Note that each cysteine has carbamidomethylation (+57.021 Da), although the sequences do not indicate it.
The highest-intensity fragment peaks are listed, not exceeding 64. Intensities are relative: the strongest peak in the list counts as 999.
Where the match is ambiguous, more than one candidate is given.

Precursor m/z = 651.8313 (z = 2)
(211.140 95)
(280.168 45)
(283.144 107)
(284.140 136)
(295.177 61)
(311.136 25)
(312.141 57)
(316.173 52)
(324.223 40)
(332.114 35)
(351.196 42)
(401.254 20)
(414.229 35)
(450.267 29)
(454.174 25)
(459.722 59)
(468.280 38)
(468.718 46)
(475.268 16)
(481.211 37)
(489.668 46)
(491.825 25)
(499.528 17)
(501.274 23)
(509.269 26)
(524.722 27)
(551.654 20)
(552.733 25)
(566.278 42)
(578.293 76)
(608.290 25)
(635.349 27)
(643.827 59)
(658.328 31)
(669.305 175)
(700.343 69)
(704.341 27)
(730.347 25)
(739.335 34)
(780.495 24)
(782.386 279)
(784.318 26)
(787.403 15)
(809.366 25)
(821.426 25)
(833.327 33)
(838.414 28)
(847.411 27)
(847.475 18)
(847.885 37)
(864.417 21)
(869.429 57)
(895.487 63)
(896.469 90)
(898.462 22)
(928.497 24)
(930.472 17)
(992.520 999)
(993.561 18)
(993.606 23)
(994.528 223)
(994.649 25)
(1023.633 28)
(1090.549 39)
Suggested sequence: FYPILCGSAFK (confidence 99%)
Elemental formula: C63H91N13O15S
Calculated monoisotopic mass: 1301.6478 Da
Matched intensity: 44%
Cleavages seen: 6 of 10
From protein: Elongation factor G (fusA, B8H414)
Location: 254-264
Cleavage: one end was not made by the enzyme
Fragment matches:
y5+: 509.269
y6+: 669.305
y7+: 782.386
y8+: 895.487
y9+: 992.520
y10++: 578.293
b2+: 311.136
a2+: 283.144

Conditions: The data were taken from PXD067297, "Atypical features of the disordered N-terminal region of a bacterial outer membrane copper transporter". Source organism: Caulobacter vibrioides NA1000. Sample details: strain: NA1000; medium: PYE. Cleavage enzyme: trypsin. The mass spectrometer used for acquisition was timsTOF Pro.